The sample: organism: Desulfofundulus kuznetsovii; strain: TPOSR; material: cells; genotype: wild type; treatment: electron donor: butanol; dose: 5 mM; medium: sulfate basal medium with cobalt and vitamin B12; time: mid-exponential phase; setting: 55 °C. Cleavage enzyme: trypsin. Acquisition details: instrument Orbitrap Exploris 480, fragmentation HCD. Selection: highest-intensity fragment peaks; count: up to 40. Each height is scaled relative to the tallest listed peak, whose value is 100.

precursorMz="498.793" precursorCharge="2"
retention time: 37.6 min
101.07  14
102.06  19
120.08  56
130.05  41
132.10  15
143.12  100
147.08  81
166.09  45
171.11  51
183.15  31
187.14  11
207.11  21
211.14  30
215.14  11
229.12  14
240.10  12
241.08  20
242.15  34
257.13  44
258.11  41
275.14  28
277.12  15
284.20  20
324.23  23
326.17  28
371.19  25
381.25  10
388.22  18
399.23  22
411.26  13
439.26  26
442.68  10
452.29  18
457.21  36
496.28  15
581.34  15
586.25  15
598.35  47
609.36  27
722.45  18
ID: GLLDPILQQ
Certainty: 99%
Elemental formula: C45H77N11O14; Calculated mass: 995.5651 Da; Cleavages seen: 7 of 8; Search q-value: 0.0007; Observed mass: 995.571 Da; Cleavage: one end was not made by the enzyme
Peak labels: y1 = 147.08, y2 = 275.14, y3 = 388.22, y5 = 598.35, b2 = 171.11, b3 = 284.20, b4 = 399.23, b5 = 496.28, b6 = 609.36, b7 = 722.45, y1-NH3 = 130.05, y2-H2O = 257.13, y2-NH3 = 258.11, y3-NH3 = 371.19, y5-NH3 = 581.34, a2 = 143.12, int(PI-CO) = 183.15, int(PI) = 211.14, int(LD) = 229.12, int(LQ) = 242.15, int(PIL) = 324.23, int(LDP) = 326.17, int(LLDP) = 439.26, int(PILQ) = 452.29, imm(Q) = 101.07